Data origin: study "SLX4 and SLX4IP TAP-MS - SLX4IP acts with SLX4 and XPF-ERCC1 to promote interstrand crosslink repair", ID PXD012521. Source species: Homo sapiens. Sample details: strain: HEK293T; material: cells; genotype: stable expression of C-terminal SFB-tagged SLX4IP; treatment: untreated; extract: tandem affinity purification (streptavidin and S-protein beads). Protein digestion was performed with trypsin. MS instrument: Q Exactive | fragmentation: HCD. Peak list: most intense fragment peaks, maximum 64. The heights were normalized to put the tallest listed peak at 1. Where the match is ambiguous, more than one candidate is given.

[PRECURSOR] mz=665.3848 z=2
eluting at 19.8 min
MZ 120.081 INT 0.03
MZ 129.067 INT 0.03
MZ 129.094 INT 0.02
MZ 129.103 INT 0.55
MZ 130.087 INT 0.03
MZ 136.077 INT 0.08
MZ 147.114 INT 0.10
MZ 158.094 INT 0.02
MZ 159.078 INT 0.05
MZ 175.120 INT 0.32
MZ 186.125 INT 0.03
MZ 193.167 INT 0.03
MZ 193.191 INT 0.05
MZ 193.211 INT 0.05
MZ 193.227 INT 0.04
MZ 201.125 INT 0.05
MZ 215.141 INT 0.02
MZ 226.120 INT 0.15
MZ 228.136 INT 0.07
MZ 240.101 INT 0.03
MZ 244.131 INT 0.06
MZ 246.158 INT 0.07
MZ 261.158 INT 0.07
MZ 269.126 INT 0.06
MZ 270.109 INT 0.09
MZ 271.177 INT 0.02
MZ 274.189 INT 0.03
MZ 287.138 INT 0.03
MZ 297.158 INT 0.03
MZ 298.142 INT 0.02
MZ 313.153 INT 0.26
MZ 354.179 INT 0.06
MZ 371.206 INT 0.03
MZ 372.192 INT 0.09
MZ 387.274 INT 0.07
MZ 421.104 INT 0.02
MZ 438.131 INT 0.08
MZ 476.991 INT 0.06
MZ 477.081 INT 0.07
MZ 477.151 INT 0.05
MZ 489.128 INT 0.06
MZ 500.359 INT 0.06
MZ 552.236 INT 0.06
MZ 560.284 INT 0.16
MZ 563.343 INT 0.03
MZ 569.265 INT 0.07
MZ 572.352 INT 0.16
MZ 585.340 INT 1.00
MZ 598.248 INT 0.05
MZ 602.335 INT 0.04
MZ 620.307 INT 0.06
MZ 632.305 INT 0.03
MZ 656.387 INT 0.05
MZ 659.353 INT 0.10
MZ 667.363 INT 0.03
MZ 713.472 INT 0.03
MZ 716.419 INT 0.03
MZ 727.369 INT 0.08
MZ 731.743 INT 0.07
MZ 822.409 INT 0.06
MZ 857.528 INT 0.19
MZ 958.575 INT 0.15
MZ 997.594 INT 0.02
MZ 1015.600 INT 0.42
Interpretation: ADKGTGSNVILVR
P(correct): 99%
PTMs: none
Calculated monoisotopic mass: 1328.7412 Da
Explained intensity: 29%
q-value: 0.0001
Organism: Homo sapiens
Peak annotations: y10 at 1015.600, y1 at 175.120, y8 at 857.528, y11^2 at 572.352, y9 at 958.575, b4 at 372.192, y3 at 387.274, b4-18 at 354.179, y4 at 500.359, a2 at 159.078, y11-18^2 at 563.343, b3-18 at 297.158, y2 at 274.189, y6 at 713.472, b3-17 at 298.142, y10-18 at 997.594, y1-17 at 158.094